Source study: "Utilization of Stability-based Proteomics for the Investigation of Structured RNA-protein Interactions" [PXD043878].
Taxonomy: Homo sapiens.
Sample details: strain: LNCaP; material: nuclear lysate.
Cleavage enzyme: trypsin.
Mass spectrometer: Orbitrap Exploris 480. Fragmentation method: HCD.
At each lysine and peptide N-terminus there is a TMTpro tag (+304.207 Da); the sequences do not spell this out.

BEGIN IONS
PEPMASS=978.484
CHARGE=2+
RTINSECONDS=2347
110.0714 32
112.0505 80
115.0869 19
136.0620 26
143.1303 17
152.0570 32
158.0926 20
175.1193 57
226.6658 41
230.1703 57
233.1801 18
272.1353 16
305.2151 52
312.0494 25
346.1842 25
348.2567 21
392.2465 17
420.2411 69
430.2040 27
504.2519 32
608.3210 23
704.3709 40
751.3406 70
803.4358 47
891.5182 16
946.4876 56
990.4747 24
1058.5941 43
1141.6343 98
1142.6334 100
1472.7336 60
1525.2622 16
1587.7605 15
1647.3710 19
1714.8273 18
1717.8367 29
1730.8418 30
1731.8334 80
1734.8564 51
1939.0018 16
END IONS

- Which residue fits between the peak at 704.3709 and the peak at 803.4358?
  They sit 99.0649 apart, and that matches valine (V) (residue mass 99.0684).

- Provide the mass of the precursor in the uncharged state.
  1954.953 Da, i.e. (m/z − 1.00728) × 2.

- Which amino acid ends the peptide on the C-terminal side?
  Arginine, i.e. R.

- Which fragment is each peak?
  y1 = 175.1193 | y3 = 346.1842 | y5 = 504.2519 | y7 = 704.3709 | y8 = 803.4358 | y11 = 1058.5941 | b1 = 420.2411 | b4 = 751.3406 | y1-NH3 = 158.0926 | y2-NH3 = 272.1353 | y4-NH3 = 430.2040 | y12-CH4SO = 1141.6343 | y15-CH4SO = 1472.7336 | b7-CH4SO = 990.4747 | a1 = 392.2465 | a3 = 608.3210 | prec-CH4SO++ = 946.4876 | tag ion = 305.2151 | y12-CH4SO isotope = 1142.6334

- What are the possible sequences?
  DSEDM(ox)GVVVSLGTGNR (confidence 99%)

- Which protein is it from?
  Double-stranded RNA-specific adenosine deaminase (ADAR, P55265), residues 877 to 892.

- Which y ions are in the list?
  y1, y3, y5, y7, y8 and y11.